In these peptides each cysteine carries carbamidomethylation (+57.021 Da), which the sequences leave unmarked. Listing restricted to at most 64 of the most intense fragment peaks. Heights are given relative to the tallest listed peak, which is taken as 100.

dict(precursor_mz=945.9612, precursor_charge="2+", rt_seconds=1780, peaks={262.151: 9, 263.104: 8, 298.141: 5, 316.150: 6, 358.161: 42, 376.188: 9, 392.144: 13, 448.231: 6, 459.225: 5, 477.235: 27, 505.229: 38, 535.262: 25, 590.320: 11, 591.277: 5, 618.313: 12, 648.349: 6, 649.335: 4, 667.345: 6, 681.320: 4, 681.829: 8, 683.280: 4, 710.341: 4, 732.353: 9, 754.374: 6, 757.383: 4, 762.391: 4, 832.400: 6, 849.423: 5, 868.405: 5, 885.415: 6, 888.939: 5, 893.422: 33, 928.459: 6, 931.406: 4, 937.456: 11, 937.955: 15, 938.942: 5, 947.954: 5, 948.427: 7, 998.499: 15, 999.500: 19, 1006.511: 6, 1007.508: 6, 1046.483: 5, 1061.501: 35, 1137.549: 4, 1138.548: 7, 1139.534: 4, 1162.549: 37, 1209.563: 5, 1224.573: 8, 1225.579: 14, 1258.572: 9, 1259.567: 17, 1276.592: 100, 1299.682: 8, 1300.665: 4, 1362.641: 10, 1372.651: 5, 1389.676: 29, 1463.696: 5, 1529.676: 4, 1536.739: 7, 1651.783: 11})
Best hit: DLSLTHSMIPLGSCTMK
Reliability: 90%
Modifications: only the fixed ones; Molecular formula: C79H135N21O26S3; Precursor error: +1.5 ppm; Bond coverage: 7 of 16; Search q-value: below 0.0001; Precursor neutral mass: 1889.908 Da
Marked peaks: 893.422 is y8, 937.955 is precursor-NH3++ 13C, 998.499 is b9, 937.456 is precursor-NH3++, 1224.573 is y11, 1007.508 is y9 13C, 754.374 is b7, 316.150 is b3, 885.415 is b8, 667.345 is b6, 1006.511 is y9, 298.141 is b3-H2O, 1137.549 is y10, 683.280 is y6, 649.335 is b6-H2O, 681.320 is y12++

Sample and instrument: Organism: Myxococcus xanthus DK 1622. The sample: strain: DK1622 background; material: cells. Digested with trypsin. The fragmentation method was HCD, and the measurements were made on Orbitrap Exploris 480.